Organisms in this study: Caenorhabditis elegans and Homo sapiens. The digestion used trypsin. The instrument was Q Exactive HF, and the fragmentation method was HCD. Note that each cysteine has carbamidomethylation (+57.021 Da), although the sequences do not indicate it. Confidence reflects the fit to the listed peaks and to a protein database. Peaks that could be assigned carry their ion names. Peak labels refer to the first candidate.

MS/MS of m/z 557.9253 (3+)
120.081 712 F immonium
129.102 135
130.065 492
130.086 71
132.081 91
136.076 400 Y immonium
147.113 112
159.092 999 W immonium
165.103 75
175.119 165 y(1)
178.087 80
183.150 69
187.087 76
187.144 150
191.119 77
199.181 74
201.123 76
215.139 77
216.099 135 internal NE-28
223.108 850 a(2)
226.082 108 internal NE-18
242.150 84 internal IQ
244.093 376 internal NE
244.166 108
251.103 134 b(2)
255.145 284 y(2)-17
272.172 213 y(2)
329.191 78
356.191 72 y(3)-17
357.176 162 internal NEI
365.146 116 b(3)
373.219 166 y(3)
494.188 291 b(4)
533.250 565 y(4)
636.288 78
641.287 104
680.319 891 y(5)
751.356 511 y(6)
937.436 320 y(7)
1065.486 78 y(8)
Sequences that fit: {"SYNEIQWAFCTPR": 0.99}
Calculated monoisotopic mass: 1670.7511 Da
Error: +1.8 ppm
Intensity explained: 79%
Backbone bonds with an ion: 11 of 12
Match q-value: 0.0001
Protein match: DUF19 domain-containing protein (C08A9.10, Q27GT6)
Organism: Caenorhabditis elegans
Neutral mass: 1670.754 Da
Order taken from the database: S1-Y2